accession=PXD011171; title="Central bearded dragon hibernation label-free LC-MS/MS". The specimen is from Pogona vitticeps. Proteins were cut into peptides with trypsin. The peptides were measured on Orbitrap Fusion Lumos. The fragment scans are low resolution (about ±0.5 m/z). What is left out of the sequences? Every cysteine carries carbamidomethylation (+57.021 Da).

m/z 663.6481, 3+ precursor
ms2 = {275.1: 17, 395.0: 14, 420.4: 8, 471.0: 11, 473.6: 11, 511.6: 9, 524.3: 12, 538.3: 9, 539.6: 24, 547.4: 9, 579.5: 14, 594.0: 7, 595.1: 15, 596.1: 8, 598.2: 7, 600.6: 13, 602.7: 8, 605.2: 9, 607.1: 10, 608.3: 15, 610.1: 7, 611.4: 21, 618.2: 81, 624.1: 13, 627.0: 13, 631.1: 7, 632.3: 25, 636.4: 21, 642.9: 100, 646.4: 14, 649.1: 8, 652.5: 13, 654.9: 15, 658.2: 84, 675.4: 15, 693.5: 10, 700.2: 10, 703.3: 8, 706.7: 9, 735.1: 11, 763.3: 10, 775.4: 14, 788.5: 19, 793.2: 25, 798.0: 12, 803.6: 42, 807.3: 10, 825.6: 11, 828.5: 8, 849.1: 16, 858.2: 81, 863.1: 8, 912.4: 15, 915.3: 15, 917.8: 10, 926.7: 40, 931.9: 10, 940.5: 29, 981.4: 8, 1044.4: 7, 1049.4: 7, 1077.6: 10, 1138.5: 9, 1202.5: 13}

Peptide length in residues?
Length: 15 residues.

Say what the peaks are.
- 858.2: y13(2+)
- 618.2: y14(3+)
- 803.6: y6
- 926.7: y14(2+)
- 940.5: y7
- 539.6: y8(2+)
- 275.1: b2
- 849.1: y13-H2O(2+)
- 912.4: b7
- 675.4: y5
- 775.4: b6
- 471.0: y7(2+)
- 1077.6: y8
- 594.0: b9(2+)
- 1049.4: b8

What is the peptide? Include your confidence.
HHEEEIHHHKEEIER, 99%

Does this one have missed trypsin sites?
missed=1; after K10.

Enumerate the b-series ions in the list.
b2, b6, b7, b8 and b9.

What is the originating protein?
ATPase inhibitor, mitochondrial (ATP5IF1, A0A6J0V3U2), residues 73 to 87.